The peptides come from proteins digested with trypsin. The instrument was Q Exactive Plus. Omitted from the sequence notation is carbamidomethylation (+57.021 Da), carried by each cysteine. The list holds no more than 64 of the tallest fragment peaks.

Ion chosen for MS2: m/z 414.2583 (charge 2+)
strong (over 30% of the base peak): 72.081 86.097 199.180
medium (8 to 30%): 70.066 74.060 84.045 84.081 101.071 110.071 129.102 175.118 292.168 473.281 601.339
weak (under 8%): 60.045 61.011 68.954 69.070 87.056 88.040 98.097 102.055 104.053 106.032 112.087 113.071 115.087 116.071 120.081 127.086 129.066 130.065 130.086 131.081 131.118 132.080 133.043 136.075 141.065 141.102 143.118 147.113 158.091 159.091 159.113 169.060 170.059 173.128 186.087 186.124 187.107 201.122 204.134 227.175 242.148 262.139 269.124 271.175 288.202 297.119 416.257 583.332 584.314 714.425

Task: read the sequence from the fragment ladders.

The uncharged mass of the precursor at m/z 414.2583 (2+) is 826.502 Da.

y series from the C-terminal end, starting value H2O + H+ (19.018):
y1 175.118: +156.100 = R
y2 288.202: +113.084 = L/I
y? 416.257: +128.055 = a gap consistent with Q, or A + G
y? 473.281: +57.024 = G
y? 601.339: +128.058 = Q
y? 714.425: +113.086 = L/I
From the last y ion to the whole peptide (MH+): 113.08 = L/I

Partial sequence: LLQG[gap 128.055]LR. Any L could be I.

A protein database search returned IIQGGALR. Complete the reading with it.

128.055 = GA (calculated 128.059)
Total: 826.502 Da calculated, 826.502 Da from the precursor.

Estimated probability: 99%
Peak annotations: 175.118 [y1] | 288.202 [y2] | 416.257 [y4] | 473.281 [y5] | 601.339 [y6] | 714.425 [y7] | 227.175 [b2] | 158.091 [y1-NH3] | 271.175 [y2-NH3] | 584.314 [y6-NH3] | 199.180 [a2] | 129.066 [int. GA] | 186.087 [int. QG] | 242.148 [int. IQ] | 84.045 [Q-NH3 immonium] | 86.097 [L/I immonium] | 101.071 [Q immonium] | 112.087 [R-NH3 immonium]